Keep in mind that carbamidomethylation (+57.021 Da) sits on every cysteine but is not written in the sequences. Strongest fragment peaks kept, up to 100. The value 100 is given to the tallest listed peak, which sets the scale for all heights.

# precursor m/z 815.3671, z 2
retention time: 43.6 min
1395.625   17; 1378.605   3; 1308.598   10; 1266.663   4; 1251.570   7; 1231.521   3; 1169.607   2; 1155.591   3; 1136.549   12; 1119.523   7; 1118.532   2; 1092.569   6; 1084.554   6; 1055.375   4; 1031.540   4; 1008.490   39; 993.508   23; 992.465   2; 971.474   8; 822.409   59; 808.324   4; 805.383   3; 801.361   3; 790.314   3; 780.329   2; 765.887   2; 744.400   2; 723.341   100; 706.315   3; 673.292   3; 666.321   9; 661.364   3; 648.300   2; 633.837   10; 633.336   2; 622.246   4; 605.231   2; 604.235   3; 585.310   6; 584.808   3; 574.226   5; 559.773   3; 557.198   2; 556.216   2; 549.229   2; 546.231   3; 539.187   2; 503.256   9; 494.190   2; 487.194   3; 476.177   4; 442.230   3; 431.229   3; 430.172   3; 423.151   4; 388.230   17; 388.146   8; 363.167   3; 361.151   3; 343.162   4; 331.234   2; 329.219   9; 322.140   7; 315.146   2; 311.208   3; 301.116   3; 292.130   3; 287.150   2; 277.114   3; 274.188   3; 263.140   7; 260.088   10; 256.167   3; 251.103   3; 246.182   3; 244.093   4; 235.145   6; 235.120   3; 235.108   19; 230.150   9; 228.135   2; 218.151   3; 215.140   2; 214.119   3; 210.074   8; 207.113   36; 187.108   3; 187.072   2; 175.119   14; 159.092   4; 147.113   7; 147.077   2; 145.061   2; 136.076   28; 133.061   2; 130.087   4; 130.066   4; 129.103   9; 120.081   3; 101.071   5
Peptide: AYSGDQWVGYDNVR
Confidence in the match: 99%
Molecular formula: C72H100N20O24
Error: -1.4 ppm
Peak labels: immonium Q 101.07, immonium Y 136.08, int(SG) 145.06, immonium W 159.09, y1 175.12, a2 207.11, int(NV) 214.12, b2 235.11, int(DQ) 244.09, int(YS) 251.10, int(SGD) 260.09, y2 274.19, int(QW-CO) 287.15, int(GDQ) 301.12, int(QW) 315.15, b3 322.14, b4-H2O 361.15, int(SGDQ) 388.15, y3 388.23, int(YSGD) 423.15, int(DQW) 430.17, b5-H2O 476.18, int(GDQW) 487.19, b5 494.19, y4 503.26, y9-H2O++ 559.77, b6-H2O 604.24, b6 622.25, y5 666.32, y6-NH3 706.32, y6 723.34, a7 780.33, b7-H2O 790.31, y7-NH3 805.38, b7 808.32, y7 822.41, y8 1008.49, y9-H2O 1118.53, y9-NH3 1119.52, y9 1136.55, y10 1251.57, y11 1308.60, y12-NH3 1378.61, y12 1395.63

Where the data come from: Digestion protease: trypsin. For these measurements the instrument was Q Exactive HF.